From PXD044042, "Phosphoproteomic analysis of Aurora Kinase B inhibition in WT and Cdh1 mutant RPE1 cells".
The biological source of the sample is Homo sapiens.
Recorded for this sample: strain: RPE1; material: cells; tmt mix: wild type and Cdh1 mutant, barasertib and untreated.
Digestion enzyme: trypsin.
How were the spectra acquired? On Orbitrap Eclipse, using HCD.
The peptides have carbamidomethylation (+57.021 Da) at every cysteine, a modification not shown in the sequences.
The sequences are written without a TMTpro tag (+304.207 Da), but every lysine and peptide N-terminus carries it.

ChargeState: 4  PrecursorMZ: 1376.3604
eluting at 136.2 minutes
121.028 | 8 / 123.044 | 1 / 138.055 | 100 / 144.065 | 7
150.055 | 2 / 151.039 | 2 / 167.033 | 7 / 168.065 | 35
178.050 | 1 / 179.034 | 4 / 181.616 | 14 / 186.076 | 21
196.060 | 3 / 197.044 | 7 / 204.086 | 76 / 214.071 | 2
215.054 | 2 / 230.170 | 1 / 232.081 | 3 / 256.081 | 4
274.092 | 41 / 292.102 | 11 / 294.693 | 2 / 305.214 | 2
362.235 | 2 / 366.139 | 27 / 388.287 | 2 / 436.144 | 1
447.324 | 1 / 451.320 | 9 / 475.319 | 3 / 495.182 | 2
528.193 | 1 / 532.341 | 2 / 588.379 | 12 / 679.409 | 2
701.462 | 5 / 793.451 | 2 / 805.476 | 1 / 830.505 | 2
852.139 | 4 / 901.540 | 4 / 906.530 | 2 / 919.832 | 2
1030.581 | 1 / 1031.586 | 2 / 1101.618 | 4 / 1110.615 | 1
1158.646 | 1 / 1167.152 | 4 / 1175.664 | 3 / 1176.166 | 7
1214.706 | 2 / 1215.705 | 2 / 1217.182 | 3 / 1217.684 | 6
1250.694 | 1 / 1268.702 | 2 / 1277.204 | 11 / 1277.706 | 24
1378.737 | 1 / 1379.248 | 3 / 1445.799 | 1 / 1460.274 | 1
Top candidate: GLGFN(+3152.10)LTELAEAEIHK, probability 0.90
Modified residues: an N-glycan of composition HexNAc5Hex6NeuAc4 on N5
Formula: C214[13C]14H367N31[15N]4O118
Mass error: -0.3 ppm
Explained intensity: 81%
Cleavages seen: 14 of 15
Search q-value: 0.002
Observed mass: 5501.412 Da
Order not fixed by the main ion series: T7-E8
Fragment assignments: 138.055 is HexNAc fragment; 144.065 is HexNAc fragment; 168.065 is HexNAc-2H2O; 186.076 is HexNAc-H2O; 204.086 is HexNAc; 274.092 is NeuAc-H2O; 292.102 is NeuAc; 294.693 is y2²⁺; 305.214 is tag ion; 362.235 is b1; 366.139 is HexHexNAc; 447.324 is a2; 451.320 is y1; 475.319 is b2; 528.193 is Hex2HexNAc; 532.341 is b3; 588.379 is y2; 679.409 is b4; 701.462 is y3; 793.451 is b5; 830.505 is y4; 901.540 is y5; 906.530 is b6; 1030.581 is y6; 1101.618 is y7; 1175.664 is Y0²⁺; 1176.166 is Y0²⁺ M+1; 1214.706 is y8; 1215.705 is y8 M+1; 1277.204 is Y1²⁺; 1277.706 is Y1²⁺ M+1; 1378.737 is Y2²⁺; 1379.248 is Y2²⁺ M+1